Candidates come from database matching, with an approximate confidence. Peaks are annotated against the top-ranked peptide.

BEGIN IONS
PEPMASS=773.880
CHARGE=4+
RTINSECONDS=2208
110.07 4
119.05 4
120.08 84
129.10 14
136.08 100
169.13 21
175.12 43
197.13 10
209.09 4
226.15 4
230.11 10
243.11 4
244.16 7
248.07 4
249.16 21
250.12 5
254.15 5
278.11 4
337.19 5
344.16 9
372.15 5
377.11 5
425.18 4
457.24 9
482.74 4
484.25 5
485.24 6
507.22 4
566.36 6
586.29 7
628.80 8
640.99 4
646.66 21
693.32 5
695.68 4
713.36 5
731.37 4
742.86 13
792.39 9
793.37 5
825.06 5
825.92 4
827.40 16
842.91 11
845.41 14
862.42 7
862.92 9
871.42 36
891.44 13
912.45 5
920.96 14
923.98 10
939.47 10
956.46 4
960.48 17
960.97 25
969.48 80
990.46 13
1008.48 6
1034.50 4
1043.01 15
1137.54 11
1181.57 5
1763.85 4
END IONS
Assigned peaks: 136.08 (imm. Y), 120.08 (imm. F), 969.48 (y(16) 2+), 175.12 (y(1)), 871.42 (y(14) 2+), 960.97 (y(16)-NH3 2+), 646.66 (y(16) 3+), 169.13 (int. PV-CO), 960.48 (y(16)-H2O 2+), 827.40 (b(7)-H2O), 1043.01 (y(17) 2+), 920.96 (y(15) 2+), 845.41 (b(7)), 990.46 (b(8)-H2O), 742.86 (y(11) 2+), 842.91 (y(13) 2+), 1137.54 (b(9)-H2O), 197.13 (int. PV), 230.11 (int. TQ), 344.16 (int. TQN), 792.39 (y(12) 2+), 862.92 (y(14)-NH3 2+), 628.80 (y(9) 2+), 586.29 (b(5)-NH3), 862.42 (y(14)-H2O 2+), 1008.48 (b(8)), 485.24 (b(4)-NH3), 912.45 (y(15)-NH3 2+), 693.32 (y(10) 2+), 372.15 (b(3)-NH3), 1181.57 (y(19) 2+), 254.15 (int. PVG), 484.25 (b(4)-H2O), 250.12 (int. NY-CO), 713.36 (b(6)-H2O), 209.09 (b(2)-NH3), 243.11 (int. QN), 731.37 (b(6)), 1034.50 (y(17)-NH3 2+), 507.22 (int. TQNY), 482.74 (y(7) 2+), 278.11 (int. NY), 695.68 (y(17) 3+), 956.46 (y(23) 3+), 425.18 (int. NYF)
Proposed peptide: QPYITQNYFPVGTVVEYEC[+57.0215]RPGYRR (almost certain, 99%)
Modified residues: carbamidomethylation on C19
Chemical formula: C140H206N38O40S
Backbone bonds with an ion: 14 of 24
Species: Homo sapiens
Measured neutral mass: 3091.491 Da
Order not fixed by the main ion series: Q1-P2, Y3-Q6, Y17-E18, C19-R24

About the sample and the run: Derived from Homo sapiens. Conditions of this sample: material: urine; clinical group: healthy; extract: protein fraction (ultrafiltration retentate, digested); fraction: fraction 7-9; method: LC-MS/MS, Q Exactive. Fragmentation was done with HCD.